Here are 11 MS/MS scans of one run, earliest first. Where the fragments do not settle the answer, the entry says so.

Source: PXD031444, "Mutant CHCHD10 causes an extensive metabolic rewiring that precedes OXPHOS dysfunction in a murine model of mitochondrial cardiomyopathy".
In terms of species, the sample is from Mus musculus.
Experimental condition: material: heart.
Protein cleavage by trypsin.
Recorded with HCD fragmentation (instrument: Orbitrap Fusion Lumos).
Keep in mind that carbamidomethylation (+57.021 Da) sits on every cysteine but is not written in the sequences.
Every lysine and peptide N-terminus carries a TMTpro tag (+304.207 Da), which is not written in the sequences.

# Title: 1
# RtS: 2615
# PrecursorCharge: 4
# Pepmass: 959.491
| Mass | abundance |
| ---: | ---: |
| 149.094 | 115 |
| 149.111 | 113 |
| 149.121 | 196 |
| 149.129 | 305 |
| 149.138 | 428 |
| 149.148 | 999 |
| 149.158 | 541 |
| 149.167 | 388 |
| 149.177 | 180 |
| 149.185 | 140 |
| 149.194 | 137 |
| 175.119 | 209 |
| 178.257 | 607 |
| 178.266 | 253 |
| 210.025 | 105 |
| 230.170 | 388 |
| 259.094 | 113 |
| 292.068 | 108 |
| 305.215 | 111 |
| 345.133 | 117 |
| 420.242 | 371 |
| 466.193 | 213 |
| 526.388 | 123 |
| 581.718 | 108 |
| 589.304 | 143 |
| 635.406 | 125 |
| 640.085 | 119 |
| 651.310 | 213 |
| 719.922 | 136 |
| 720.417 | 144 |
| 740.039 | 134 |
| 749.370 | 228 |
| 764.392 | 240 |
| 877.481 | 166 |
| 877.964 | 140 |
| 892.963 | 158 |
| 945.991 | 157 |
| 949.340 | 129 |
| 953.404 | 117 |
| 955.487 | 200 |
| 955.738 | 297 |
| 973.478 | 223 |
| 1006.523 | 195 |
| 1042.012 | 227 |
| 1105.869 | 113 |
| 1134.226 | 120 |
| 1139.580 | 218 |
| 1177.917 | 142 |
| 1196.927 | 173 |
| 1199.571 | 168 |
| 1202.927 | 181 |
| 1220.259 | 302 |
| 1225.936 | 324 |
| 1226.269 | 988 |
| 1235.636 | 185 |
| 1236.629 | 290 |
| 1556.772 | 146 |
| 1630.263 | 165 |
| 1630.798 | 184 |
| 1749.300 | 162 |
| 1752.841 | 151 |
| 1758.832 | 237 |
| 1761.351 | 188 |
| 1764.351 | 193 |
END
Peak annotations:
* 175.12 = y1 +R
* 466.19 = y3 +CM
* 1235.64 = y7
* 892.96 = y12++
* 420.24 = b1 +D
* 651.31 = b3 +AC
* 764.39 = b4 +I
* 877.48 = b5 +I
* 1006.52 = b6 +E
* 719.92 = b7++ +K
* 945.99 = b11++
* 305.22 = tag ion
Suggested sequence: DACIIEKGEEHCGHLIEAHKECMR [90%]
Calculated monoisotopic mass: 3833.9255 Da; Source protein: Cytochrome c oxidase copper chaperone (Cox17, P56394); Order not fixed by the main ion series: A2-C3, G8-H11, G13-E17, A18-E21, C22-M23

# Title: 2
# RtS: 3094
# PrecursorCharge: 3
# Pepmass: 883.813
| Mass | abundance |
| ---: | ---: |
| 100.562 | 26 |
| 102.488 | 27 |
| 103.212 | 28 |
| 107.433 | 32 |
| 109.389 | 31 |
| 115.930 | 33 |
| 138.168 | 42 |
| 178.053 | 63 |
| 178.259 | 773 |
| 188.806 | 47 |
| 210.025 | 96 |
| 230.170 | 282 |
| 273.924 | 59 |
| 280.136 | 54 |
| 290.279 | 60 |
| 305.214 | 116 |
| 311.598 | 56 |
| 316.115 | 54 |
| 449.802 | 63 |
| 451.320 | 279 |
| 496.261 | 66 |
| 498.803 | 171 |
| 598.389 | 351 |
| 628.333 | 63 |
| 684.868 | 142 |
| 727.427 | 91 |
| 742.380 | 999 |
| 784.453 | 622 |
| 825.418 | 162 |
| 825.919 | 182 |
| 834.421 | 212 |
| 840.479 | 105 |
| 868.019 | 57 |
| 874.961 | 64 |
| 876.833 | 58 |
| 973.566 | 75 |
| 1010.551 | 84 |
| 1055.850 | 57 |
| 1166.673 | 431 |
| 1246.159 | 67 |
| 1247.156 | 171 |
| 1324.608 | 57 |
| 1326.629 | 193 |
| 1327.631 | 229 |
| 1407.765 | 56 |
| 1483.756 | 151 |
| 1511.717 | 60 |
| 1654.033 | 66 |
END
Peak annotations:
* 451.32 = y1 +K
* 598.39 = y2 +F
* 727.43 = y3 +E
* 784.45 = y4 +G
* 1166.67 = y8
* 498.80 = b4++
* 684.87 = b7++ +ENE
* 1483.76 = b8 +D
* 742.38 = b8++
* 834.42 = b10++ +PS
* 825.42 = b10-H2O++
* 305.21 = tag ion
* 825.92 = b10-H2O++ isotope
Suggested sequence: GKSDENEDPSVVGEFK [99%]
Calculated monoisotopic mass: 2648.4115 Da; Source protein: Myoferlin (Myof, Q69ZN7); Order not fixed by the main ion series: G1-D4, E5-E7, P9-S10

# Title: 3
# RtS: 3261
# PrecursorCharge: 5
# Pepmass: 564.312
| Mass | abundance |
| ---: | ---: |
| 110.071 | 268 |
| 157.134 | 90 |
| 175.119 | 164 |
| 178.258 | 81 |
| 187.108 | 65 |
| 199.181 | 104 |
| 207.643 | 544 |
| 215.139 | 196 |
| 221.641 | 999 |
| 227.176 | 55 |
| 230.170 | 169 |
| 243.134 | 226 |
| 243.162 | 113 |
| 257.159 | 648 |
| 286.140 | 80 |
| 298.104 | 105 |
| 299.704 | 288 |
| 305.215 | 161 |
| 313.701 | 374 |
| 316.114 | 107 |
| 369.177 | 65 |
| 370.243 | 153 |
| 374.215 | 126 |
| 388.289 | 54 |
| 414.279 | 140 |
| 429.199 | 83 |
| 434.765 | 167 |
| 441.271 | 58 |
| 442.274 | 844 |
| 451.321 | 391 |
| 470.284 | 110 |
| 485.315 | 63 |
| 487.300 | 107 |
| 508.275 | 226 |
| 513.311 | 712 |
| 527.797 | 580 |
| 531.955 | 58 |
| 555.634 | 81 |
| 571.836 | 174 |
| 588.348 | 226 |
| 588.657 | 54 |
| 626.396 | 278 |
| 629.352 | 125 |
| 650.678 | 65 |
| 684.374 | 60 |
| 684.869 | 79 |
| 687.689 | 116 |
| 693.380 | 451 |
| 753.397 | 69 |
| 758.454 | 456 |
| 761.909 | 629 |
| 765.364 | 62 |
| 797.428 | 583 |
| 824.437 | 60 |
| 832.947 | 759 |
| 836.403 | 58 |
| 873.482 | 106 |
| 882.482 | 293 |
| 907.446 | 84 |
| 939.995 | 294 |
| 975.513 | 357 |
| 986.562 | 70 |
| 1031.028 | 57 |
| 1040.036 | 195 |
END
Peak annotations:
* 175.12 = y1 +R
* 374.22 = y3 +QA
* 487.30 = y4 +I
* 588.35 = y5 +T
* 758.45 = y7 +GI
* 873.48 = y8 +D
* 986.56 = y9 +I
* 571.84 = y10++ +R
* 629.35 = y11++ +D
* 693.38 = y12++ +Q
* 761.91 = y13++ +H
* 508.28 = y13+++
* 797.43 = y14++ +A
* 531.96 = y14+++
* 832.95 = y15++ +A
* 555.63 = y15+++
* 882.48 = y16++ +V
* 588.66 = y16+++
* 940.00 = y17++ +D
* 975.51 = y18++ +A
* 650.68 = y18+++
* 1040.04 = y19++ +E
* 442.27 = b1 +H
* 221.64 = b1++
* 513.31 = b2 +A
* 257.16 = b2++
* 626.40 = b3 +L
* 313.70 = b3++
* 370.24 = b4++ +L
* 434.77 = b5++ +E
* 470.28 = b6++ +A
* 527.80 = b7++ +D
* 684.37 = y12-H2O++
* 684.87 = y12-NH3++
* 753.40 = y13-NH3++
* 824.44 = y15-NH3++
* 1031.03 = y19-H2O++
* 414.28 = a1
* 485.32 = a2
* 199.18 = internal LL-CO
* 215.14 = internal IT
* 227.18 = internal LL
* 243.13 = internal LE
* 286.14 = internal ADV
* 298.10 = internal EAD-H2O
* 316.11 = internal EAD
* 429.20 = internal LEAD
* 110.07 = imm H
* 305.22 = tag ion
Suggested sequence: HALLEADVAAHQDRIDGITIQAR [99%]
Calculated monoisotopic mass: 2816.5218 Da; Source protein: Spectrin alpha chain, non-erythrocytic 1 (Sptan1, P16546); Order not fixed by the main ion series: G17-I18, Q21-A22

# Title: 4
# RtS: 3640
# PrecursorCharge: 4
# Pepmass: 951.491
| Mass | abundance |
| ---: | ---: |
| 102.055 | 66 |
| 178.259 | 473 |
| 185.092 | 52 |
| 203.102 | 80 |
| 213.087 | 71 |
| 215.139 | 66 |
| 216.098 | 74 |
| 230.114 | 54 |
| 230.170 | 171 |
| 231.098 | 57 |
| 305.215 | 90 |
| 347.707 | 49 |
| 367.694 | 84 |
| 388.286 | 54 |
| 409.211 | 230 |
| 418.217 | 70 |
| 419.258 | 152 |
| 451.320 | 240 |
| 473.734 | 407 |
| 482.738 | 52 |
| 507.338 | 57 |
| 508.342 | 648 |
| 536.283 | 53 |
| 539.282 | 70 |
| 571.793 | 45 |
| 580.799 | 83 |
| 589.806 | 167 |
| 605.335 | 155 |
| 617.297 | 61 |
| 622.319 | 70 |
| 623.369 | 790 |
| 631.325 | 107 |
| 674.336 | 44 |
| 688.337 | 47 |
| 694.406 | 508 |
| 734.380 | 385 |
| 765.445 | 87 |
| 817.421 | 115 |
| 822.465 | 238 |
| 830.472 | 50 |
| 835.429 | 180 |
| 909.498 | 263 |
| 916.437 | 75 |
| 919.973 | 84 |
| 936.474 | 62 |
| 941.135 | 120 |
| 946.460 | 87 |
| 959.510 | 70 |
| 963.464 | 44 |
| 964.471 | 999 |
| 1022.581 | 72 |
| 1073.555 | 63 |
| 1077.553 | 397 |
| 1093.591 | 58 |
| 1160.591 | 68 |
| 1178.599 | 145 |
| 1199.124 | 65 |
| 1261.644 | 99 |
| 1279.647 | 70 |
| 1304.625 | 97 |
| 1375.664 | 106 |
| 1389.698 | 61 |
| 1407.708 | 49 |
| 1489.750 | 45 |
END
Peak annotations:
* 451.32 = y1 +K
* 508.34 = y2 +G
* 419.26 = b1 +N
* 605.34 = b2 +W
* 734.38 = b3 +E
* 835.43 = b4 +T
* 964.47 = b5 +E
* 1077.55 = b6 +I
* 1178.60 = b7 +T
* 1279.65 = b8 +T
* 1407.71 = b9 +Q
* 817.42 = b4-H2O
* 946.46 = b5-H2O
* 1160.59 = b7-H2O
* 1261.64 = b8-H2O
* 1389.70 = b9-H2O
* 936.47 = a5
* 216.10 = internal SGA
* 830.47 = internal PDGGKA
* 102.06 = imm E
* 305.22 = tag ion
Suggested sequence: NWETEITTQPDGGKAENCAALSGAANGK [90%]
Calculated monoisotopic mass: 3801.9414 Da; Source protein: Tetranectin (Clec3b, P43025); Order not fixed by the main ion series: P10-N26

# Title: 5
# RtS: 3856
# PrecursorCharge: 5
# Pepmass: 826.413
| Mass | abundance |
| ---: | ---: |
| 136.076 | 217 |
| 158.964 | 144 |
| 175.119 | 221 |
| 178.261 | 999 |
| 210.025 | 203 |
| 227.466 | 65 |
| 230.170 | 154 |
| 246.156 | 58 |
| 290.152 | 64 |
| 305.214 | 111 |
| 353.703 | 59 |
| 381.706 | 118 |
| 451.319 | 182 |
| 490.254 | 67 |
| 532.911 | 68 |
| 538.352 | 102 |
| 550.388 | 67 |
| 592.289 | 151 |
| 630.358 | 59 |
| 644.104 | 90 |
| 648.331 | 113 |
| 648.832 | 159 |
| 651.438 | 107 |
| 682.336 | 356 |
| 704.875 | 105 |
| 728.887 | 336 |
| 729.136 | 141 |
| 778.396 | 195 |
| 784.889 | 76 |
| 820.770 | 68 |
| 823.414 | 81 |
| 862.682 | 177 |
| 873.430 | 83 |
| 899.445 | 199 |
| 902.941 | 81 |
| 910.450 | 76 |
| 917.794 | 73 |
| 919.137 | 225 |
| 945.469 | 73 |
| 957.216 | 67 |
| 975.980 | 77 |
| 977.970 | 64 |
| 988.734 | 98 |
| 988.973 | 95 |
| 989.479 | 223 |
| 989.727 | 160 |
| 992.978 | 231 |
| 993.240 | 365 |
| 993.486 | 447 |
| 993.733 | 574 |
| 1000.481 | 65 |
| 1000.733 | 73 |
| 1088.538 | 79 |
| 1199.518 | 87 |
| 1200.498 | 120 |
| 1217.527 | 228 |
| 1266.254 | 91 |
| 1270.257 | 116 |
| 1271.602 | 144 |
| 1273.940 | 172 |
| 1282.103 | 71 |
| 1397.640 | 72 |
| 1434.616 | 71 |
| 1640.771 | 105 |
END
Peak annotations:
* 175.12 = y1 +R
* 246.16 = y2 +A
* 682.34 = y5 +CYL
* 1217.53 = y9
* 381.71 = b4++
* 648.33 = b8++
* 704.88 = b9++ +L
* 784.89 = b10++ +C
* 1199.52 = y9-H2O
* 1200.50 = y9-NH3
* 630.36 = b3-NH3
* 873.43 = b5-NH3
* 136.08 = imm Y
* 305.21 = tag ion
* 648.83 = b8++ isotope
Suggested sequence: ADRDQYELLCLDNTRKPVDQYEDCYLAR [90%]
Calculated monoisotopic mass: 4127.0338 Da; Source protein: Serotransferrin (Tf, Q921I1); Order not fixed by the main ion series: A1-D4, Q5-L8, L11-D19, Q20-D23, C24-L26

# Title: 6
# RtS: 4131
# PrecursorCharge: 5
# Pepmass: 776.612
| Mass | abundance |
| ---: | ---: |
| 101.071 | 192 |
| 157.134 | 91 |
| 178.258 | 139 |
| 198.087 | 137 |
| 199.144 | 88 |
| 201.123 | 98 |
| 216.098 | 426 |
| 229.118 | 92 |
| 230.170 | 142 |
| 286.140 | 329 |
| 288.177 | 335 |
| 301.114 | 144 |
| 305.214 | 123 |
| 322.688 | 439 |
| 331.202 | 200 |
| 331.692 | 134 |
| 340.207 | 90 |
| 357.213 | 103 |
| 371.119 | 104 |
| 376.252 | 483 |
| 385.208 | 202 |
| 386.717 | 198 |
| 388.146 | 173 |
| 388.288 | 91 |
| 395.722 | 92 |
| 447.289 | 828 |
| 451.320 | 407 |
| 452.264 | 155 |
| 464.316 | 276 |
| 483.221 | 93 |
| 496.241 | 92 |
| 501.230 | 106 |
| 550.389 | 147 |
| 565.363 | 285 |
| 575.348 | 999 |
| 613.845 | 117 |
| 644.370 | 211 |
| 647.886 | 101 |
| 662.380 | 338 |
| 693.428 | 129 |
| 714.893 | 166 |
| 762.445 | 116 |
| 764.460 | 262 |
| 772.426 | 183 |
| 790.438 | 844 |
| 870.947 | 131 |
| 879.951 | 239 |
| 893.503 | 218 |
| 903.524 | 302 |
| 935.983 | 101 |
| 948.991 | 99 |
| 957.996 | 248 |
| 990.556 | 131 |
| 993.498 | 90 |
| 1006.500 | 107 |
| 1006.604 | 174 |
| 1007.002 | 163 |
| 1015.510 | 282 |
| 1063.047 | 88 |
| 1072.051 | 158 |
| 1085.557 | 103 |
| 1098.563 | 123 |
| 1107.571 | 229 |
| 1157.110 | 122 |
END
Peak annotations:
* 451.32 = y1 +K
* 565.36 = y2 +N
* 693.43 = y3 +Q
* 764.46 = y4 +A
* 893.50 = y5 +E
* 376.25 = b1 +A
* 447.29 = b2 +A
* 575.35 = b3 +Q
* 662.38 = b4 +S
* 790.44 = b5 +Q
* 903.52 = b6 +L
* 990.56 = b7 +S
* 613.85 = y8-H2O++
* 644.37 = b4-H2O
* 772.43 = b5-H2O
* 762.45 = a5
* 198.09 = internal QS-H2O
* 199.14 = internal VV
* 201.12 = internal LS
* 216.10 = internal QS
* 229.12 = internal DL
* 286.14 = internal GDL
* 301.11 = internal QGD
* 385.21 = internal GDLV
* 388.15 = internal SQGD
* 101.07 = imm Q
* 305.21 = tag ion
Suggested sequence: AAQSQLSQGDLVVAIDGVNTDTM(+15.99)THLEAQNK [90%]
Calculated monoisotopic mass: 3877.9977 Da; Source protein: LIM domain-binding protein 3 (Ldb3, Q9JKS4); Order not fixed by the main ion series: Q8-L26

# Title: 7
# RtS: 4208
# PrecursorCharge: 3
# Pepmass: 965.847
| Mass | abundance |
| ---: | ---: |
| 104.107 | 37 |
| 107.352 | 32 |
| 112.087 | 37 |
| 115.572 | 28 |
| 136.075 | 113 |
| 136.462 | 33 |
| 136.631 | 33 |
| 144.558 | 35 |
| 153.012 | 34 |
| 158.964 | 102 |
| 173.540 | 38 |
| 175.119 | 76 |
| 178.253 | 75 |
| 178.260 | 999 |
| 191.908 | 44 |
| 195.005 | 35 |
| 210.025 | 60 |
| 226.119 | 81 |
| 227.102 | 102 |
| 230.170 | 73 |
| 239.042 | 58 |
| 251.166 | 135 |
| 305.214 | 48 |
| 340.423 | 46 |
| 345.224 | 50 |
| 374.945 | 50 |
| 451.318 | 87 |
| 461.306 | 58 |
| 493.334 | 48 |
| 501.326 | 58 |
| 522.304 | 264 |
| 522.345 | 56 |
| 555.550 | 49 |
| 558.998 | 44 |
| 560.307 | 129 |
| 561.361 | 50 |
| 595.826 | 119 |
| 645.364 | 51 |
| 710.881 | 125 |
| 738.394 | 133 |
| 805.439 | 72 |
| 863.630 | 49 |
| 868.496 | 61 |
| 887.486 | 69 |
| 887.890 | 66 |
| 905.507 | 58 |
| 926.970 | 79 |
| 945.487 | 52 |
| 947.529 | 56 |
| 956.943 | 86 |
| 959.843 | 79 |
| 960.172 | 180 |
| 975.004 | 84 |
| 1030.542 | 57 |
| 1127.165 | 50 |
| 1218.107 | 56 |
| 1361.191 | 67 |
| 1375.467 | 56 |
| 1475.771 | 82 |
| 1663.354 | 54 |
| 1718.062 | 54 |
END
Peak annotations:
* 175.12 = y1 +R
* 345.22 = y3 +IG
* 501.33 = y4 +R
* 251.17 = y4++
* 522.30 = y9++
* 710.88 = y12++ +VYD
* 975.00 = y18++
* 1218.11 = y24++
* 947.53 = b7
* 560.31 = b9++ +TA
* 595.83 = b10++ +A
* 645.36 = b11++ +V
* 1475.77 = b13 +AD
* 738.39 = b13++
* 926.97 = b16++ +VYD
* 1361.19 = b24++
* 959.84 = precursor-H2O+++
* 960.17 = precursor-NH3+++
* 112.09 = imm R-NH3
* 136.08 = imm Y
* 305.21 = tag ion
Suggested sequence: RGTGGVDTAAVADVYDISNIDRIGR [90%]
Calculated monoisotopic mass: 2894.5171 Da; Source protein: Creatine kinase S-type, mitochondrial (Ckmt2, Q6P8J7); Order not fixed by the main ion series: G2-D7, T8-A9, A12-D13, V14-D16, I17-D21, I23-G24

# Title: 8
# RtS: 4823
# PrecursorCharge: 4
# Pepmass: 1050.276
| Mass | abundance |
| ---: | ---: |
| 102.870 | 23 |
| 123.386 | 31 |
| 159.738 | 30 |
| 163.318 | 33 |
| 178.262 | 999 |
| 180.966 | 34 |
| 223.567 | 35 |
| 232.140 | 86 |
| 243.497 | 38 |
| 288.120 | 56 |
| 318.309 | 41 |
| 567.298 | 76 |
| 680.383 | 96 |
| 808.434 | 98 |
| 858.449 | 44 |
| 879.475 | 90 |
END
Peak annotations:
* 232.14 = y2 +GR
* 567.30 = b2 +MM
* 680.38 = b3 +L
* 808.43 = b4 +Q
* 879.48 = b5 +A
* 288.12 = internal TGE
Suggested sequence: MMLQATGETITEDDIEELM(+15.99)KDGDKNNDGR [60%]; else none of these [40%]

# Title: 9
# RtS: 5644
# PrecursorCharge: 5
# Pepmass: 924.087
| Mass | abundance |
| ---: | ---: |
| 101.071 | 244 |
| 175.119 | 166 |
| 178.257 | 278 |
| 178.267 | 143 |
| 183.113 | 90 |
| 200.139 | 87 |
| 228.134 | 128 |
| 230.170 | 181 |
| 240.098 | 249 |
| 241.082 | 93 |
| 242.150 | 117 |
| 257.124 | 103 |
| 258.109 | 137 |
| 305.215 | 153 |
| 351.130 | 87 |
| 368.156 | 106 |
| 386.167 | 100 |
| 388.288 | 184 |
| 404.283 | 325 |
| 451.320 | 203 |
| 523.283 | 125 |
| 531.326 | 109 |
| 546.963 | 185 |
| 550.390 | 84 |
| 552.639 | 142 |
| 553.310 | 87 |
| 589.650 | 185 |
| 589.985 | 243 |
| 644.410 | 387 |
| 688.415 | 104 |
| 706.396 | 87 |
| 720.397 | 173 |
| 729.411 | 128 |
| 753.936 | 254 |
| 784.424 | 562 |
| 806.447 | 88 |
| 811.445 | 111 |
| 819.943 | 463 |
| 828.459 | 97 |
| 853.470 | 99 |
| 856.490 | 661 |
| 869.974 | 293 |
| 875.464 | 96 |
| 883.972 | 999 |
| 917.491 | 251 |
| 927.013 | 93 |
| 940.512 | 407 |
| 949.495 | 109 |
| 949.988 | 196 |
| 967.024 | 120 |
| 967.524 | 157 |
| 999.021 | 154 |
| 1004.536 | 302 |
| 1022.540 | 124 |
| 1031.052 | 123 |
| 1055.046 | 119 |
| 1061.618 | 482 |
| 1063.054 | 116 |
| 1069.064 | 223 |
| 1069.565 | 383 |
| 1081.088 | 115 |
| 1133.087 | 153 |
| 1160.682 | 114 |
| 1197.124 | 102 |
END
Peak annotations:
* 175.12 = y1 +R
* 531.33 = y5
* 644.41 = y6 +L
* 856.49 = y8 +PD
* 688.42 = y10++ +SK
* 753.94 = y11++ +M
* 811.45 = y12++ +D
* 949.50 = y14++ +EM(+15.99)
* 999.02 = y15++ +V
* 1063.05 = y16++ +Q
* 404.28 = b1 +V
* 720.40 = b9++
* 784.42 = b10++ +Q
* 523.28 = b10+++
* 819.94 = b11++ +A
* 546.96 = b11+++
* 883.97 = b12++ +Q
* 589.65 = b12+++
* 940.51 = b13++ +L
* 1004.54 = b14++ +Q
* 1069.06 = b15++ +E
* 1133.09 = b16++ +Q
* 1197.12 = b17++ +Q
* 917.49 = y14-CH4SO++
* 967.02 = y15-CH4SO++
* 1031.05 = y16-CH4SO++
* 875.46 = b12-NH3++
* 200.14 = internal QV-CO
* 228.13 = internal QV
* 240.10 = internal QE-H2O
* 242.15 = internal LQ
* 257.12 = internal QQ
* 258.11 = internal QE
* 368.16 = internal QEQ-H2O
* 386.17 = internal QEQ
* 101.07 = imm Q
* 305.22 = tag ion
* 589.99 = b12+++ isotope
* 967.52 = y15-CH4SO++ isotope
* 1069.57 = b15++ isotope
Suggested sequence: VHEEEIRELQAQLQEQQVQVEM(+15.99)DMSKPDLTAALR [95%]
Calculated monoisotopic mass: 4615.3871 Da; Source protein: Desmin (Des, P31001); Order not fixed by the main ion series: H2-L9, E21-M22, S25-K26, P27-D28, T30-L33

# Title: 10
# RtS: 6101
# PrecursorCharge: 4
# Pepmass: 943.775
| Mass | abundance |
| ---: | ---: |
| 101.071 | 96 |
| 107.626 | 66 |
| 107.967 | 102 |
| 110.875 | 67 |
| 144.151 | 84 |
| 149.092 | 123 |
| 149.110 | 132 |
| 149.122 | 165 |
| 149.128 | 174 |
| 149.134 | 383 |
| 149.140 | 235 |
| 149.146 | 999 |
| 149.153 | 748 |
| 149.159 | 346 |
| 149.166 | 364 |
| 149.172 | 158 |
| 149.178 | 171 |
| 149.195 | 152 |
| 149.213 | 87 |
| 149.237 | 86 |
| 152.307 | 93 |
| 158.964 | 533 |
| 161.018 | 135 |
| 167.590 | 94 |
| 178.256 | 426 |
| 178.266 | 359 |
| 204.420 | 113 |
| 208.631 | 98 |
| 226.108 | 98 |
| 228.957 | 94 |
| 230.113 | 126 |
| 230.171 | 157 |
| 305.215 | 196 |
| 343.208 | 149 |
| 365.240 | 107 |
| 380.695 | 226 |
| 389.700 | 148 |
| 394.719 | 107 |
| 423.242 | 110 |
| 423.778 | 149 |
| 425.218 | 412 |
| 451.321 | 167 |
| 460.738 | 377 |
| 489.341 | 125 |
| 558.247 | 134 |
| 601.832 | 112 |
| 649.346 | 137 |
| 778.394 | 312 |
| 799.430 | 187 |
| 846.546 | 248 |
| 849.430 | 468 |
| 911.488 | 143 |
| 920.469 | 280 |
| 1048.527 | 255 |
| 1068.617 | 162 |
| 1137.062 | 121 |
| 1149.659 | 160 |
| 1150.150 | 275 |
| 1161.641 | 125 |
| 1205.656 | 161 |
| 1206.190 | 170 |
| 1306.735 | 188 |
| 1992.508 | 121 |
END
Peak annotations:
* 343.21 = y3 +PAR
* 846.55 = y5 +KA
* 423.78 = y5++
* 1161.64 = y8 +EAD
* 1149.66 = y15++
* 1206.19 = y16++ +I
* 649.35 = b4
* 778.39 = b5 +E
* 849.43 = b6 +A
* 920.47 = b7 +A
* 1048.53 = b8 +Q
* 101.07 = imm Q
* 305.22 = tag ion
Suggested sequence: AEGSEAAQLAEIYGKLEEIEADKAPAR [90%]
Calculated monoisotopic mass: 3771.0512 Da; Source protein: ATP-binding cassette sub-family F member 3 (Abcf3, Q8K268); Order not fixed by the main ion series: A1-S4, L9-E11, Y13-I19, E20-D22, K23-A24, P25-R27

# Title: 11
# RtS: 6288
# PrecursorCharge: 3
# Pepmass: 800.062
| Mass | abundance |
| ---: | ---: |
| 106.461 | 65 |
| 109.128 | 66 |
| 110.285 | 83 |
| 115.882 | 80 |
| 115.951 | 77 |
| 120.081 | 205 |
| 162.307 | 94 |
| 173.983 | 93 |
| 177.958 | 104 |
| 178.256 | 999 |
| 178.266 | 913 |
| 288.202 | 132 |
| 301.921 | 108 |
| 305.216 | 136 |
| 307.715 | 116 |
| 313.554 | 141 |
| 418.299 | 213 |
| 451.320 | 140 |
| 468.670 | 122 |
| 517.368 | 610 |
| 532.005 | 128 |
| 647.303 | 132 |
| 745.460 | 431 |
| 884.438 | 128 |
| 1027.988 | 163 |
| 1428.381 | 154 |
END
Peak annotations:
* 288.20 = y2 +LR
* 647.30 = y5 +DDE
* 418.30 = b1 +L
* 517.37 = b2 +V
* 745.46 = b4 +PM
* 120.08 = imm F
* 305.22 = tag ion
Suggested sequence: LVPMVEEFCNLDDDELR [85%]; else none of these [15%]
Calculated monoisotopic mass: 2397.1517 Da; Source protein: Cullin-associated NEDD8-dissociated protein 2 (Cand2, Q6ZQ73); Order not fixed by the main ion series: P3-M4, V5-D12, D13-E15, L16-R17